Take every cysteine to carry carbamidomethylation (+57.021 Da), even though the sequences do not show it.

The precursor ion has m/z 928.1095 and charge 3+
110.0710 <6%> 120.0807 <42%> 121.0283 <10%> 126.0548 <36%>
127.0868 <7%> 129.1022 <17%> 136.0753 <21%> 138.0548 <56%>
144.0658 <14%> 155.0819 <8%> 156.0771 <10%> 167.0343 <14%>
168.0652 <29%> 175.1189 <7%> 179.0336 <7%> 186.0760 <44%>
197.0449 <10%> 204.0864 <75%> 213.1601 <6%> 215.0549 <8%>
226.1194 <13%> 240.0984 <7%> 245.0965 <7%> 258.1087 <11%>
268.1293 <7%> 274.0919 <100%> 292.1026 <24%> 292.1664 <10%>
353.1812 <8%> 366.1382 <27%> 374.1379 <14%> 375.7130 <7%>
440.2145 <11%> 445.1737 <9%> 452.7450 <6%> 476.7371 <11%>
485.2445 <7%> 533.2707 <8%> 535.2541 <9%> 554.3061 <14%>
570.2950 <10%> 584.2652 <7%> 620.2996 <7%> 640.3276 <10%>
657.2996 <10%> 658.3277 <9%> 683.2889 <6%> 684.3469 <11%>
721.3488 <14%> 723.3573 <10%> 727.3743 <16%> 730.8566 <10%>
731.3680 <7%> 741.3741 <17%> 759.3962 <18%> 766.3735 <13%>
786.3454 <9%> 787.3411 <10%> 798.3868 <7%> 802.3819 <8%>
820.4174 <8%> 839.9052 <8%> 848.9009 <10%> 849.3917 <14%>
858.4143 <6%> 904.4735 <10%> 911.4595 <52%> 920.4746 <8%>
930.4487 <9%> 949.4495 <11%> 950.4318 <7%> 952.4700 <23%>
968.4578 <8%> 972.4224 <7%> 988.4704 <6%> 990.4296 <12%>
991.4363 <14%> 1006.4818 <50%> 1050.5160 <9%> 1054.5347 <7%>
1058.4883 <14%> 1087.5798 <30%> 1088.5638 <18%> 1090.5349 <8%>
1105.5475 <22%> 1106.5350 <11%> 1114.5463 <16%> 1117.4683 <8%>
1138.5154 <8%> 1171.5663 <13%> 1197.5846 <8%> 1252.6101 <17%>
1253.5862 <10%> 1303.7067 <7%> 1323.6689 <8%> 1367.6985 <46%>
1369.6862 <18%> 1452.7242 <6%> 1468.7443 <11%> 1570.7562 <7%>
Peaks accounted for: no assignments
Candidates, best first: no reliable match

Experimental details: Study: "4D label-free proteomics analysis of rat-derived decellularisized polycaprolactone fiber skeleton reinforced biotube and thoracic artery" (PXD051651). Biological source: Rattus norvegicus. The sample: material: decellularized polycaprolactone fiber reinforced biotube. The digesting enzyme was trypsin. These are HCD spectra acquired on Orbitrap Fusion.